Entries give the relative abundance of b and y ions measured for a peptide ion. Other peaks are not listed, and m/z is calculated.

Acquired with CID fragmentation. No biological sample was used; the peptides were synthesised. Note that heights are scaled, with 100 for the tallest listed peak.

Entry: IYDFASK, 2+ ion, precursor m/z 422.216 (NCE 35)
234.145 ... 1 (y2)
277.155 ... 28 (b2)
305.182 ... 2 (y3)
392.182 ... 5 (b3)
452.250 ... 7 (y4)
567.277 ... 100 (y5)
730.341 ... 39 (y6)

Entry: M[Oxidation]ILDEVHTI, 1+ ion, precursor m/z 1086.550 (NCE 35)
370.208 ... 19 (y3)
374.211 ... 3 (b3)
469.277 ... 8 (y4)
489.238 ... 4 (b4)
598.320 ... 12 (y5)
618.280 ... 12 (b5)
713.346 ... 10 (y6)
717.349 ... 25 (b6)
826.430 ... 31 (y7)
854.408 ... 83 (b7)
939.515 ... 2 (y8)
955.455 ... 100 (b8)

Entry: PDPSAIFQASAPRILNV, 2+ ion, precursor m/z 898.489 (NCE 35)
397.172 ... 3 (b4)
468.209 ... 12 (b5)
581.293 ... 19 (b6)
614.398 ... 3 (y5)
664.888 ... 4 (y12²⁺)
669.844 ... 3 (b13²⁺)
711.451 ... 100 (y6)
726.386 ... 7 (b14²⁺)
728.361 ... 10 (b7)
782.488 ... 37 (y7)
782.928 ... 19 (b15²⁺)
792.449 ... 91 (y15²⁺)
839.949 ... 24 (b16²⁺)
849.962 ... 8 (y16²⁺)
856.420 ... 16 (b8)
869.520 ... 54 (y8)
927.457 ... 15 (b9)
940.557 ... 34 (y9)
1014.489 ... 17 (b10)
1068.616 ... 33 (y10)
1085.526 ... 42 (b11)
1215.684 ... 71 (y11)
1328.769 ... 12 (y12)
1338.680 ... 4 (b13)
1399.806 ... 5 (y13)
1451.764 ... 7 (b14)
1486.838 ... 2 (y14)
1564.848 ... 1 (b15)
1583.890 ... 7 (y15)